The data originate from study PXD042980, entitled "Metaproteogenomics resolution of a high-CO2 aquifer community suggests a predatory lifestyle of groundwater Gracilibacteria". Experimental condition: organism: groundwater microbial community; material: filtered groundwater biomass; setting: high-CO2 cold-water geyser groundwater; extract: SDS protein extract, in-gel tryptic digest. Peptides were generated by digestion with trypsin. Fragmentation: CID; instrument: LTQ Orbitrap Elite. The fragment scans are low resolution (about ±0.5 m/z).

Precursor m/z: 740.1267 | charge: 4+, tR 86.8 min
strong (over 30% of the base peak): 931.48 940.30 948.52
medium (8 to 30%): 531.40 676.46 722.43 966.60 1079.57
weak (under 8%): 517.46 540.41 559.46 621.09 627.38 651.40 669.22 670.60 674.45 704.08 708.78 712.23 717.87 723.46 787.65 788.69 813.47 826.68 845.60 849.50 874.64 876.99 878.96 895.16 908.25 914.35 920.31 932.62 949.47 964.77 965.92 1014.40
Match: M[+15.9949]VFAGELDSLPEQAFYLVGSIDEVIAK - good, 90%
Mods: oxidation on M1; Formula: C135H209N29O43S; Monoisotopic mass: 2956.4780 Da; Precursor mass error: -0.1 ppm; Cleavages seen: 8 of 26; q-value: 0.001; Measured neutral mass: 2956.478 Da
Annotated peaks: y5 = 559.46, b6 = 651.40, y6 = 674.45, y7 = 787.65, y8 = 874.64, y9 = 931.48, y9 13C = 932.62, y17++ = 940.30, b9-H2O = 948.52, b9-H2O 13C = 949.47, b9 = 966.60, b10 = 1079.57